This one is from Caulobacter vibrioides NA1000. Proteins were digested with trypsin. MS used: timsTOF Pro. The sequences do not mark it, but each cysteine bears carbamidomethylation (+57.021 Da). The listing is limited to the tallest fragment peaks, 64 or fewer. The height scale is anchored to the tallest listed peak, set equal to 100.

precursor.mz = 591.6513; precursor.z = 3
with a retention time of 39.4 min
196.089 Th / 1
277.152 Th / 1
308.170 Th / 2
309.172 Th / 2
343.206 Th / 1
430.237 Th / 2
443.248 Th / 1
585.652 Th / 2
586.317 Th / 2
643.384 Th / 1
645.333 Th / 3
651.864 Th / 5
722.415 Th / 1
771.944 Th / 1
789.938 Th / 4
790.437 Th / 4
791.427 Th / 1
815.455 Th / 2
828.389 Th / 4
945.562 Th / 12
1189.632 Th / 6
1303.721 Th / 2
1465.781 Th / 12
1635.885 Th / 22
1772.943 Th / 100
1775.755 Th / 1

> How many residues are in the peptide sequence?
15 residues in total.

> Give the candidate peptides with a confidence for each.
HGIYLEDLFVRPSAR (0.99)

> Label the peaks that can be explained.
b3 308.170
y6^2 343.206
y4 430.237
precursor-H2O^3 585.652
y10-H2O^2 586.317
y11^2 651.864
y13^2 789.938
y13^2 13C 790.437
y7-NH3 815.455
b7 828.389
y8 945.562
y10 1189.632
y12 1465.781
y14 1635.885
precursor 1772.943

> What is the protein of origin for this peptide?
Acetyltransferase (CCNA_00407, A0A0H3C5T4), residues 79 to 93.

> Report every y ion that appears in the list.
y4, y6, y8, y10, y11, y12, y13 and y14.

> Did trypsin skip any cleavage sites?
Zero missed sites.

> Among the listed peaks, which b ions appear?
b3 and b7.